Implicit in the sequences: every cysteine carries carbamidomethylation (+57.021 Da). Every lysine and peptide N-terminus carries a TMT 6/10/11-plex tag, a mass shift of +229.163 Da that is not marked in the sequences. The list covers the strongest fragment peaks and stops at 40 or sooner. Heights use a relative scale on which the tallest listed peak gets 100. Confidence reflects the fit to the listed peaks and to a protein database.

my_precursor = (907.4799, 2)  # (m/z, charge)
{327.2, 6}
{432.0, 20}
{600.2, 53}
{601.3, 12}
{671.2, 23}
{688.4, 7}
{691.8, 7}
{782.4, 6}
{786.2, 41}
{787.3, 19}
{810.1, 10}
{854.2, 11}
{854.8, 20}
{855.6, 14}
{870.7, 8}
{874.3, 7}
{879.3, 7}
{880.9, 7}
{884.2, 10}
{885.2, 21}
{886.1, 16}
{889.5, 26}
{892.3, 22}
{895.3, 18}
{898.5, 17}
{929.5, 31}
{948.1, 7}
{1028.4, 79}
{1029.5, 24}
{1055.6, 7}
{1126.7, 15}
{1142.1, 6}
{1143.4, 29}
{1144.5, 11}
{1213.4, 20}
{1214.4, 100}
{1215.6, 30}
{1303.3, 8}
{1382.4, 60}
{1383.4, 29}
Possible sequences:
#1 QTAASAGLVDAPAPSAAS 90%
Mods: only the fixed ones; Elemental formula: C74[13C]4H129N20[15N]O28; Error: +1.8 ppm; Bond coverage: 8 of 17; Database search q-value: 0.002; Taxon: Mus musculus; Residues the ladder does not order: Q1-A4, G7-L8, P12-A13, P14-S18
Fragment ions: [(432.0, "y5"), (600.2, "y7"), (671.2, "y8 or b5-NH3"), (688.4, "b5"), (786.2, "y9"), (787.3, "y9+i"), (885.2, "y10"), (898.5, "precursor-H2O^2"), (929.5, "b8"), (1028.4, "b9"), (1029.5, "b9+i"), (1055.6, "y12"), (1143.4, "b10"), (1144.5, "b10+i"), (1213.4, "y14"), (1214.4, "b11"), (1215.6, "b11+i"), (1382.4, "b13"), (1383.4, "b13+i")]

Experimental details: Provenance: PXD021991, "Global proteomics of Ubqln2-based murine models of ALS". The study's record names Homo sapiens and Mus musculus. Sample conditions: material: hippocampus; tmt channels: Ubqln2 knockout and wild type littermates mixed; method: TMT10-plex SPS-MS3, Orbitrap Fusion; fraction: 9. The proteins underwent trypsin digestion. Acquired with CID fragmentation. Fragment masses are of low resolution, good to about 0.5 m/z.